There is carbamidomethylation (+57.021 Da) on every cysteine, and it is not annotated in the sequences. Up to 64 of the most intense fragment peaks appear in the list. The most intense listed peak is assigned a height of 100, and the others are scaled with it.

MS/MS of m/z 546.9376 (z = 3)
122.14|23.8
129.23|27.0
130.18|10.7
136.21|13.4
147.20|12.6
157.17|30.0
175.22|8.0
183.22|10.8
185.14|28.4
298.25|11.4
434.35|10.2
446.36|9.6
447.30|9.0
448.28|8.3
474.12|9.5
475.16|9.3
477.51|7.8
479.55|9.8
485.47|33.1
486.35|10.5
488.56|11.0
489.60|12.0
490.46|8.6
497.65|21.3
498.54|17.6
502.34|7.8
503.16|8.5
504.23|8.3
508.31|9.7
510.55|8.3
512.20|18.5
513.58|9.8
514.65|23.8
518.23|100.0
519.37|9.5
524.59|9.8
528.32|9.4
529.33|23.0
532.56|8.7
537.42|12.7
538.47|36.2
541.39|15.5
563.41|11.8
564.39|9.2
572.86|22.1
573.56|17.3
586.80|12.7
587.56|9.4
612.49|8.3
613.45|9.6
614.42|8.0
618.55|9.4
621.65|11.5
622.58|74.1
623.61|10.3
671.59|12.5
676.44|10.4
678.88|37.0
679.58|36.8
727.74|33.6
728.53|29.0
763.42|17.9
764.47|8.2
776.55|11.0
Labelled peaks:
y1 +K	147.20
y4 +EGT	434.35
y6 +LE	676.44
y7 +S	763.42
y8^2+ +K	446.36
y10^2+ +PS	538.47
y12^2+ +VS[+79.9663]	671.59
y14^2+ +PL	776.55
y14^3+	518.23
b2 +SP	185.14
b3 +L	298.25
y13-H3PO4^2+	678.88
a2	157.17
y14-H3PO4^3+ or y13^3+	485.47
y5 or b6-H3PO4	563.41
y13^2+ or y14-H3PO4^2+	727.74
p-H3PO4^3+	514.65
y7 iso1	764.47
Possible sequences:
#1 SPLVS[+79.9663]PSKSLEEGTK, probability 0.98
Theoretical neutral mass: 1637.7913 Da; Error: -0.2 ppm; Cleavages seen: 9 of 14; Protein match: Beta-adducin (ADD2, P35612); Location: 613-627

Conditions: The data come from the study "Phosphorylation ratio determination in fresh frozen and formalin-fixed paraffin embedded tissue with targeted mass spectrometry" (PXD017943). The biological source of the sample is Homo sapiens. The mass spectrometer used for acquisition was Orbitrap Fusion Lumos. The fragment scans are low resolution (about ±0.5 m/z).